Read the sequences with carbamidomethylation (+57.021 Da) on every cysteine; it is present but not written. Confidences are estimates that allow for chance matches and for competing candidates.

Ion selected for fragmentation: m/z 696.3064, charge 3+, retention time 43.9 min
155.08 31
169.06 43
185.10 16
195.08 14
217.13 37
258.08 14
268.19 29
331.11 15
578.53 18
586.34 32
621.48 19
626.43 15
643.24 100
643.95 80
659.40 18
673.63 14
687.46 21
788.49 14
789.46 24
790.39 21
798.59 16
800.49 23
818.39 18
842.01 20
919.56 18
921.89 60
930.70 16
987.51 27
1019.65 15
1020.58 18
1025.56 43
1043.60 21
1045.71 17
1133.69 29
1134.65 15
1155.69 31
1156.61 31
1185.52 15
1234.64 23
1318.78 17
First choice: LMCSLCHCPGATIGCDVK[Label:13C(6)15N(2)] 99%
Formula: C77[13C]6H139N23[15N]2O27S5; Calculated monoisotopic mass: 2085.9018 Da; Matched intensity: 33%; Bond coverage: 10 of 17; Taxon: Homo sapiens; Measured neutral mass: 2085.897 Da
What each peak is:
mz,ion
921.89,y16^2
1025.56,y10
217.13,a2
586.34,y5
155.08,y1
987.51,y17^2
789.46,y14-H2O^2
800.49,y7
842.01,y15^2
185.10,y3^2
798.59,y14^2
1185.52,y11

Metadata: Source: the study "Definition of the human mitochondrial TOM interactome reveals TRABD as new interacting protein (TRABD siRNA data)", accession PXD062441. Sample source (organism): Homo sapiens. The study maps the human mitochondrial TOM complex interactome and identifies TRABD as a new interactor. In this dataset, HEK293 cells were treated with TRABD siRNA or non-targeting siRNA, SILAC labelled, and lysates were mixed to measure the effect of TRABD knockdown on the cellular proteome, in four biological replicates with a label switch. Sample conditions: strain: HEK293 Flp-In T-REx; material: whole cell lysate; medium: SILAC DMEM high glucose with 10% dialyzed FBS; time: 72 h after siRNA transfection; silac mix: TRABD siRNA versus non-targeting siRNA. Digest: trypsin. Tandem mass spectra were obtained on Orbitrap Ascend by means of HCD fragmentation. The fragment scans are low resolution (about ±0.5 m/z).